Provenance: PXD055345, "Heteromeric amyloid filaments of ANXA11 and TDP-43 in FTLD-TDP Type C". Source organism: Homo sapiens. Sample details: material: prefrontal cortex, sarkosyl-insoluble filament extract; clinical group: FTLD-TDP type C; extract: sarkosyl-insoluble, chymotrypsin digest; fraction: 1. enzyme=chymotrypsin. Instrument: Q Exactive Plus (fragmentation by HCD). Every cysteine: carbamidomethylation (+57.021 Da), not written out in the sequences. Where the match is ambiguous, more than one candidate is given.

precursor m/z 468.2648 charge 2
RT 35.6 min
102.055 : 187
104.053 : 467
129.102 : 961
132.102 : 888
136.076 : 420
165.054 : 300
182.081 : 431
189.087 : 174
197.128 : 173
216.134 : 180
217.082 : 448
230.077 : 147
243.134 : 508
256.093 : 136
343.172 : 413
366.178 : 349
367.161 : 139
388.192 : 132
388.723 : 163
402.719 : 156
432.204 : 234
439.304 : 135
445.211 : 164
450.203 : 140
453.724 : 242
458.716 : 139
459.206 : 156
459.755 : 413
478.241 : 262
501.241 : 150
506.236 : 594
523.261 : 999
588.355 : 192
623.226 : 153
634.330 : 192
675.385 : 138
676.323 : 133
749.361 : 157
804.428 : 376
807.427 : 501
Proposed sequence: KSKIMSEL
Reliability: 99%
Other contenders: none in contention
Theoretical neutral mass: 934.5158 Da
Mass error: -0.8 ppm
Backbone bonds with an ion: 5 of 7
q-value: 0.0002
Organism: Homo sapiens
Precursor neutral mass: 934.515 Da
Residues whose order the peaks leave open: K3-M5
Annotated peaks: 132.102 = y1, 807.427 = y7, 216.134 = b2, 588.355 = b5, 675.385 = b6, 804.428 = b7, 402.719 = b7^2, 243.134 = y2-18, 439.304 = b4-18, 459.755 = precursor-17^2, 102.055 = Imm-E, 104.053 = Imm-M